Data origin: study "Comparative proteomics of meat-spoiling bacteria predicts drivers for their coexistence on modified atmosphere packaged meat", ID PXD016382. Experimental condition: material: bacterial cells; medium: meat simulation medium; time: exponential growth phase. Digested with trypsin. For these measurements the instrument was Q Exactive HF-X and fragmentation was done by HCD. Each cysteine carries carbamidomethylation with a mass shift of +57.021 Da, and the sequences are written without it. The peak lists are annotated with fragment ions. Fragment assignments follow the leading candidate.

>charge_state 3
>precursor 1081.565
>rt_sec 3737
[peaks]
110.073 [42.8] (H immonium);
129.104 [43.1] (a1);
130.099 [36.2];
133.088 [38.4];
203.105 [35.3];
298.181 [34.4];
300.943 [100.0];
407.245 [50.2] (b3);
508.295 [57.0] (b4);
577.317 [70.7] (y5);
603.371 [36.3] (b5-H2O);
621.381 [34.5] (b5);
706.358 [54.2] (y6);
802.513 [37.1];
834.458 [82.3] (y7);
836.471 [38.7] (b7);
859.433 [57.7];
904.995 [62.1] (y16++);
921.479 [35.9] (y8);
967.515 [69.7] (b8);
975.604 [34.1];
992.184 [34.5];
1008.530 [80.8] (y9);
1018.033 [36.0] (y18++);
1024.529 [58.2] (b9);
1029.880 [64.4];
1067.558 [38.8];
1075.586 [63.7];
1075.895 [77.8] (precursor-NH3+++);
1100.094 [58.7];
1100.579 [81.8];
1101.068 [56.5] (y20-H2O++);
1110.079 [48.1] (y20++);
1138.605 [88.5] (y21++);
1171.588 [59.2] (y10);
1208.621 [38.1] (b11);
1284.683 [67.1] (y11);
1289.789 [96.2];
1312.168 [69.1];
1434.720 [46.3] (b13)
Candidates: {"[+43.0058]-ILHTLTNMGPSPEPNLTVLYSSKEPTGFR": "85%", "anything else": "15%"}
Modified residues: carbamylation on the N-terminus
Chemical formula: C144H228N38O45S
Calculated mass: 3241.6441 Da
Intensity explained: 60%
Bond coverage: 15 of 28
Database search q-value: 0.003
Order not fixed by the main ion series: I1-H3, T6-N7, P10-S11, P12-E13, P14-V18, P25-R29